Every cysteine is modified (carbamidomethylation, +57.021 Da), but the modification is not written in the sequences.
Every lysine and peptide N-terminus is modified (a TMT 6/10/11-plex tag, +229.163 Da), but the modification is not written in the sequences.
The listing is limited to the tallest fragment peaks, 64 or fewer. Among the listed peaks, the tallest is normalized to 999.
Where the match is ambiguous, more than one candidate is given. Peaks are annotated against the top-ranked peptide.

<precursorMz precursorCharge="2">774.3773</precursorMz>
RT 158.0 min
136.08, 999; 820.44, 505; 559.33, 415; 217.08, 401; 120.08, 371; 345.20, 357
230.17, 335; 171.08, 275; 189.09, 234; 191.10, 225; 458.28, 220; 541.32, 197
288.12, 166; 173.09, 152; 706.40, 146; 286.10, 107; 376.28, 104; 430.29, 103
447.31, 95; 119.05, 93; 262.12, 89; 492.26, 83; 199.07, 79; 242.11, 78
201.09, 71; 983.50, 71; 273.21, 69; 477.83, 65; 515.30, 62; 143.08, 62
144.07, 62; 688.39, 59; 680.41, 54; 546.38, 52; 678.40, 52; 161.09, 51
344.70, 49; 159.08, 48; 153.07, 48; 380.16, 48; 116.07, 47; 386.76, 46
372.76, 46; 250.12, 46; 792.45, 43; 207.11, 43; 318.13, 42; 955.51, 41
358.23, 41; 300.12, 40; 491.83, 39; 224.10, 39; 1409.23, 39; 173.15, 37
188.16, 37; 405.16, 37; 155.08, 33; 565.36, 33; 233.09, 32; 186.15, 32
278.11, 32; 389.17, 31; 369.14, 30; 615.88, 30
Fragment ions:
mz,ion
191.10,y(2)
345.20,b(1)
458.28,b(2)
559.33,b(3)
706.40,b(4)
820.44,b(5)
983.50,b(6)
173.09,y(2)-H2O
288.12,y(3)-H2O
389.17,y(4)-H2O
541.32,b(3)-H2O
688.39,b(4)-H2O
430.29,a(2)
678.40,a(4)
792.45,a(5)
955.51,a(6)
159.08,AS internal
161.09,ST-CO internal
171.08,ST-H2O internal
189.09,ST internal
199.07,TD-H2O internal
217.08,TD internal
250.12,NY-CO internal
262.12,FN internal
278.11,NY internal
300.12,TDT-H2O internal
318.13,TDT internal
405.16,STDT internal
120.08,immonium F
136.08,immonium Y
230.17,intact tag
Leading candidate: DITFNYASTDTA
Chance of being right: 0.99
PTMs: only the fixed ones
Calculated mass: 1546.7354 Da
Precursor mass error: +3.0 ppm
Bond coverage: 7 of 11
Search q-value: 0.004
Measured neutral mass: 1546.740 Da
Peptide ends: one end was not made by the enzyme
Stretches of unproven order: A7-D10, T11-A12

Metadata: Species of origin: Emiliania huxleyi. Proteolytic enzyme: trypsin. Tandem mass spectra were obtained on Q Exactive HF by means of HCD fragmentation.